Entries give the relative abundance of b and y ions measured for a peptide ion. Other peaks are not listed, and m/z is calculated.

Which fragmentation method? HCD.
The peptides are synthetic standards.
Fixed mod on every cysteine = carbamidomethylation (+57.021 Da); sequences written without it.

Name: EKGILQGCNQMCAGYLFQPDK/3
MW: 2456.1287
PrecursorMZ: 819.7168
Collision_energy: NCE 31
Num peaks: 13
147.113 21 y1
262.140 5 y2
359.193 100 y3
487.251 16 y4
541.334 5 b5
564.777 5 b10 2+
634.320 33 y5
669.393 18 b6
747.404 39 y6
967.488 49 y8
1038.526 48 y9
1198.556 38 y10
1329.597 9 y11

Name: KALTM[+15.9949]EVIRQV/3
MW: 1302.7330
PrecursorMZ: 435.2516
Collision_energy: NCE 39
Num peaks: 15
118.086 4 y1
200.139 3 b2
246.145 4 y2
258.169 1 y4 2+
281.157 2 b5 2+
313.223 6 b3
402.246 24 y3
414.271 13 b4
515.330 100 y4
529.805 1 b9 2+
561.307 9 b5
614.398 21 y5
690.349 10 b6
743.441 15 y6
789.417 2 b7

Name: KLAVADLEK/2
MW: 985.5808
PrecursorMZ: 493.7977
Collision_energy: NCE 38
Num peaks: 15
147.113 100 y1
242.186 19 b2
276.155 51 y2
313.223 10 b3
389.239 70 y3
412.292 11 b4
483.329 7 b5
504.266 39 y4
575.304 64 y5
598.356 32 b6
674.372 32 y6
711.440 9 b7
745.409 82 y7
840.483 6 b8
858.493 34 y8

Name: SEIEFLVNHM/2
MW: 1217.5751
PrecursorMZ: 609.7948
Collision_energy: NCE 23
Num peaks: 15
150.058 9 y1
217.082 91 b2
330.166 41 b3
401.160 26 y3
459.209 40 b4
500.229 42 y4
501.758 48 y8 2+
535.269 16 b9 2+
606.277 14 b5
613.313 44 y5
719.361 17 b6
760.381 86 y6
818.429 14 b7
889.424 100 y7
1002.508 78 y8

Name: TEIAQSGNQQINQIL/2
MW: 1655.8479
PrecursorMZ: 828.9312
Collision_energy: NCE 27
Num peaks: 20
132.102 12 y1
231.098 100 b2
245.186 35 y2
344.182 70 b3
373.245 11 y3
415.219 45 b4
487.287 12 y4
543.277 40 b5
630.309 18 b6
687.331 4 b7
728.430 12 y6
801.374 13 b8
929.432 20 b9
1057.491 35 b10
1114.585 9 y10
1170.575 37 b11
1242.644 5 y11
1284.618 13 b12
1313.681 6 y12
1412.676 25 b13

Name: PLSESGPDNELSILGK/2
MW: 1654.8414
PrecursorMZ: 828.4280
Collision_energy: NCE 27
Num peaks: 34
147.113 16 y1
204.134 90 y2
211.144 100 b2
298.176 54 b3
317.218 89 y3
427.219 53 b4
430.302 23 y4
514.251 38 b5
517.334 45 y5
543.295 12 y10 2+
571.272 14 b6
571.806 6 y11 2+
615.322 17 y12 2+
630.419 21 y6
679.844 4 y13 2+
723.360 23 y14 2+
759.461 11 y7
779.902 12 y15 2+
783.352 17 b8
873.504 22 y8
897.395 4 b9
988.531 3 y9
1026.438 11 b10
1085.584 58 y10
1139.521 11 b11
1142.605 69 y11
1226.554 12 b12
1229.637 70 y12
1339.638 12 b13
1358.680 22 y13
1445.712 85 y14
1452.722 11 b14
1509.743 3 b15
1558.796 8 y15

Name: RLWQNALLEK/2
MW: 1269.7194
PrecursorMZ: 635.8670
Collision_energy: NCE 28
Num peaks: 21
147.113 55 y1
270.192 3 b2
276.155 56 y2
349.690 9 b5 2+
385.209 36 b6 2+
389.239 41 y3
441.751 12 b7 2+
456.272 4 b3
498.293 6 b8 2+
502.324 10 y4
562.814 2 b9 2+
573.361 4 y5
584.330 10 b4
687.404 3 y6
698.373 20 b5
769.410 56 b6
882.494 100 b7
995.578 85 b8
1001.541 3 y8
1114.625 3 y9
1124.621 68 b9

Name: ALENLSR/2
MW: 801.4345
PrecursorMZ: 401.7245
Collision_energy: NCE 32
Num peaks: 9
175.119 12 y1
185.128 20 b2
262.151 13 y2
314.171 1 b3
366.206 1 y6 2+
375.235 10 y3
489.278 41 y4
618.321 100 y5
731.405 6 y6

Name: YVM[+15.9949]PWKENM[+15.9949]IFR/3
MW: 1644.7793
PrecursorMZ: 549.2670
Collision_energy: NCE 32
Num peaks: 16
175.119 22 y1
263.139 46 b2
322.187 17 y2
410.174 21 b3
435.271 14 y3
477.247 18 y7 2+
570.287 29 y8 2+
582.307 6 y4
618.813 100 y9 2+
692.331 30 y10 2+
696.350 14 y5
741.865 3 y11 2+
825.392 33 y6
953.487 34 y7
1139.567 9 y8
1236.619 4 y9

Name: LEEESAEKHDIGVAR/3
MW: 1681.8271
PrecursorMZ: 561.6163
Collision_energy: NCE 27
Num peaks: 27
175.119 2 y1
243.134 28 b2
246.156 1 y2
345.224 1 y3
372.177 4 b3
384.212 5 y7 2+
402.246 7 y4
448.259 4 y8 2+
501.219 2 b4
512.780 3 y9 2+
515.330 9 y5
527.246 2 b9 2+
548.299 6 y10 2+
584.759 6 b10 2+
588.251 1 b5
591.815 22 y11 2+
630.357 7 y6
641.302 2 b11 2+
656.336 22 y12 2+
659.288 1 b6
719.346 1 b13 2+
720.857 100 y13 2+
767.416 7 y7
785.379 36 y14 2+
788.331 1 b7
895.511 2 y8
1024.553 1 y9

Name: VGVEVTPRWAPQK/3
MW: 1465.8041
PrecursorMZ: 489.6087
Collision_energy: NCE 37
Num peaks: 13
147.113 62 y1
157.097 100 b2
275.171 8 y2
372.224 47 y3
393.224 9 y6 2+
492.275 11 y8 2+
541.809 29 y9 2+
606.330 40 y10 2+
684.375 10 y12 2+
882.494 91 y7
983.542 63 y8
1082.611 39 y9
1211.653 39 y10

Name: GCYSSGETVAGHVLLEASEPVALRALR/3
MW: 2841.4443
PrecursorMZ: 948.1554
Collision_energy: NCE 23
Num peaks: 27
175.119 3 y1
218.059 44 b2
381.123 21 b3
448.295 12 y8 2+
468.155 14 b4
555.187 6 b5
556.333 3 y10 2+
591.851 10 y11 2+
612.208 3 b6
656.373 6 y12 2+
712.915 5 y13 2+
741.251 8 b7
769.457 10 y14 2+
818.991 8 y15 2+
842.299 6 b8
887.520 18 y16 2+
916.031 57 y17 2+
941.367 7 b9
951.550 100 y18 2+
1001.084 38 y19 2+
1012.404 7 b10
1051.608 67 y20 2+
1116.129 22 y21 2+
1144.640 74 y22 2+
1188.156 61 y23 2+
1231.672 72 y24 2+
1313.203 34 y25 2+

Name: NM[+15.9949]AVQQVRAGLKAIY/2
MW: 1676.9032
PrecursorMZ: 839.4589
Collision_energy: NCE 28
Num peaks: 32
182.081 1 y1
262.086 38 b2
295.165 4 y2
333.123 38 b3
432.191 21 b4
494.297 10 y4
536.272 5 b10 2+
560.250 4 b5
592.814 4 b11 2+
607.381 1 y5
623.867 2 y11 2+
656.861 14 b12 2+
664.403 2 y6
673.401 2 y12 2+
688.308 5 b6
692.380 100 b13 2+
708.920 7 y13 2+
735.440 9 y7
748.922 63 b14 2+
782.437 3 y14 2+
787.377 5 b7
891.541 12 y8
943.478 5 b8
990.609 8 y9
1014.515 3 b9
1071.536 3 b10
1118.668 9 y10
1184.620 14 b11
1246.727 22 y11
1312.715 4 b12
1345.795 8 y12
1416.832 11 y13